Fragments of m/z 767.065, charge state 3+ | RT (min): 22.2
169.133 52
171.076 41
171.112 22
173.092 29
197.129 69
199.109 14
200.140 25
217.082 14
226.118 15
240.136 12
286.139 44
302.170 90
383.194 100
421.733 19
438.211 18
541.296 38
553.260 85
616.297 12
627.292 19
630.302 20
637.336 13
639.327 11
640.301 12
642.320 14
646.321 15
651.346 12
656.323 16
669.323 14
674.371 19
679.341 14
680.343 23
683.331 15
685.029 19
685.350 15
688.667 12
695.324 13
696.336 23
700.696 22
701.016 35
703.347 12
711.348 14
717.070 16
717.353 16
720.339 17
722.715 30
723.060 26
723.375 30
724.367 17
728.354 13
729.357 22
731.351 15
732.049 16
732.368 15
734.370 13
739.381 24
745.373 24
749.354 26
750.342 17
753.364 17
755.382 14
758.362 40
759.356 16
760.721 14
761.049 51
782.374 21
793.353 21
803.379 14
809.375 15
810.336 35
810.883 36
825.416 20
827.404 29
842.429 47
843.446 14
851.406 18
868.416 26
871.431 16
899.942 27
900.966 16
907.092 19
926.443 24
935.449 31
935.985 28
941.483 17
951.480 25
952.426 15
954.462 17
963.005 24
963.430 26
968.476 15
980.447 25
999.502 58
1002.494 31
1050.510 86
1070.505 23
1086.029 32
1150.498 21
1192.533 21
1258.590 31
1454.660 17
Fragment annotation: 200.140: b2; 286.139: int. STP; 302.170: y3; 421.733: y8^2; 541.296: y5-H2O; 642.320: y13-H2O^2; 729.357: b14^2; 761.049: prec-H2O^3; 825.416: y8-NH3; 842.429: b8; 851.406: y16^2; 900.966: y17^2; 926.443: b18-H2O^2; 935.449: b18^2; 951.480: y18^2; 999.502: b19^2; 1050.510: y20^2; 1086.029: y21^2
Match: KAPTTVEDRVGDSTPVSEKPVS
Probability: 90%
Close rivals: none in contention
Molecular formula: C97H163N27O37 | Calculated monoisotopic mass: 2298.1703 Da | Explained intensity: 26% | Bond coverage: 9 of 21 | Protein match: Golgi reassembly-stacking protein 2 (GORASP2, Q9H8Y8) | Observed mass: 2298.173 Da

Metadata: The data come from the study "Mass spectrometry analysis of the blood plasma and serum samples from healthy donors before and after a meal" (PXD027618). The sample is from Homo sapiens. Sample conditions: material: blood serum; clinical group: healthy; extract: endogenous peptides (below 10 kDa ultrafiltrate, C18 desalted). The peptides were not produced by a protease digestion step. Measured on Q Exactive HF.